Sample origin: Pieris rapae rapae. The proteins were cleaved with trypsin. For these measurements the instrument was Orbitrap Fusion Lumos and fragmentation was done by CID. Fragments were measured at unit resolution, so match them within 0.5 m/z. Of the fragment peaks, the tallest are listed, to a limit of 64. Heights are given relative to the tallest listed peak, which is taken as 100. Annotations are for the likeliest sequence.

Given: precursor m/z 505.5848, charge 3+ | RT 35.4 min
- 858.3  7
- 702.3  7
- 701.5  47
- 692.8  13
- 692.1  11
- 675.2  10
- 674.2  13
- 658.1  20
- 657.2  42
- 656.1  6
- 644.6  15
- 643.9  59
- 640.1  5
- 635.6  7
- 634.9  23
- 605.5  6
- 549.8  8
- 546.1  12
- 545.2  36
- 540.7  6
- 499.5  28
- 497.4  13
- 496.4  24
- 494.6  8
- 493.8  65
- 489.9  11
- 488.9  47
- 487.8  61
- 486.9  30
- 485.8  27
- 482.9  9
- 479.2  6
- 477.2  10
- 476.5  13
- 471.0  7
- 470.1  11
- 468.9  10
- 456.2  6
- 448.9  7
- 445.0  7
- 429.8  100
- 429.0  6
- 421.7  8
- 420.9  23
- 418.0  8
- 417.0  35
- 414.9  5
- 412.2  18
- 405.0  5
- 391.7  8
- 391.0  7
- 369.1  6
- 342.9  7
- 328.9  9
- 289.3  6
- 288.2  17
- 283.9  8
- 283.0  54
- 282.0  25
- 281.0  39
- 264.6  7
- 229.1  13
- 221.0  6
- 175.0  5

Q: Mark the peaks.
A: 175.0 -> y1 | 288.2 -> y2 | 417.0 -> y3 | 545.2 -> y4 | 674.2 -> y5 | 858.3 -> y7 | 429.8 -> y7^2 | 391.7 -> y10^3 | 643.9 -> y11^2 | 701.5 -> y12^2 | 229.1 -> b2 | 342.9 -> b3 | 657.2 -> b6 | 485.8 -> b9^2 | 549.8 -> b10^2 | 412.2 -> b8-H2O^2 | 540.7 -> b10-H2O^2 | 499.5 -> parent-H2O^3 | 418.0 -> y3 13C | 546.1 -> y4 13C | 658.1 -> b6 13C

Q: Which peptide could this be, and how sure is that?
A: LDNKGEPSEQELR
Match confidence: almost certain, 99%